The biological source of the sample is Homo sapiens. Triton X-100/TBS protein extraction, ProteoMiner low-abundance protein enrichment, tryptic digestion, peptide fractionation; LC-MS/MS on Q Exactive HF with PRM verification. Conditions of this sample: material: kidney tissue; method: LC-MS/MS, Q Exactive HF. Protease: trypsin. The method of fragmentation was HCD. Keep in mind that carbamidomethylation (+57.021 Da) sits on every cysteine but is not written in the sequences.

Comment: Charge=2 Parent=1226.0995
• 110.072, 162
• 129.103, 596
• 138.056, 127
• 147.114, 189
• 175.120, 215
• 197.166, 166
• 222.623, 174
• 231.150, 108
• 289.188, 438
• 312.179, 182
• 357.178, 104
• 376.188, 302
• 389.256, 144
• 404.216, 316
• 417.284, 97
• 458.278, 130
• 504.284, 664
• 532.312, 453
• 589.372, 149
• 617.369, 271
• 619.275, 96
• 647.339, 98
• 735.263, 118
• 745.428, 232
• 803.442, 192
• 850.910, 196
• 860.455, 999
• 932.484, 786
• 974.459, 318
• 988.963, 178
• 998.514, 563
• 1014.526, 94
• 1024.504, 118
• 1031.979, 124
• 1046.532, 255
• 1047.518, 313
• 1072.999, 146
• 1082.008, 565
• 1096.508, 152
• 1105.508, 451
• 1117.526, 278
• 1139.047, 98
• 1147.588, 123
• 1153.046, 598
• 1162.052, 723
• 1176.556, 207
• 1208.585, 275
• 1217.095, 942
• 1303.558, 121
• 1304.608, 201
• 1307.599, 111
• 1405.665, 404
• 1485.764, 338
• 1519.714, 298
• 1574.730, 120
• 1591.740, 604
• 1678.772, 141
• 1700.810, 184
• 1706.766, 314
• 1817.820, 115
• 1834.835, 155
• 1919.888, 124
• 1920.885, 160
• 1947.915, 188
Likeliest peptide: KIFDLQDWTQEDERDKDAAK
Estimated confidence: high
Modified residues: none
Mass error: +5.3 ppm
Intensity explained: 78%
Bonds covered: 19 of 19
Source protein: Succinate--CoA ligase [ADP-forming] subunit beta, mitochondrial (SUCLA2, Q9P2R7)
Residues the ladder does not order: none
Fragment annotation: 147.114 (y1) | 289.188 (y3) | 404.216 (y4) | 532.312 (y5) | 647.339 (y6) | 803.442 (y7) | 932.484 (y8) | 1047.518 (y9) | 1176.556 (y10) | 1304.608 (y11) | 1405.665 (y12) | 1591.740 (y13) | 1706.766 (y14) | 1834.835 (y15) | 1947.915 (y16) | 974.459 (y16++) | 1031.979 (y17++) | 1105.508 (y18++) | 1162.052 (y19++) | 389.256 (b3) | 504.284 (b4) | 617.369 (b5) | 745.428 (b6) | 860.455 (b7) | 1046.532 (b8) | 1147.588 (b9) | 1519.714 (b12) | 1919.888 (b15) | 1024.504 (b16++) | 1082.008 (b17++) | 1117.526 (b18++) | 1153.046 (b19++) | 129.103 (y1-H2O) | 1574.730 (y13-NH3) | 1096.508 (y18-H2O++) | 1072.999 (b17-H2O++) | 589.372 (a5) | 1217.095 (precursor-H2O++) | 357.178 (internal DLQ) | 376.188 (internal IFD) | 1920.885 (b15 M+1)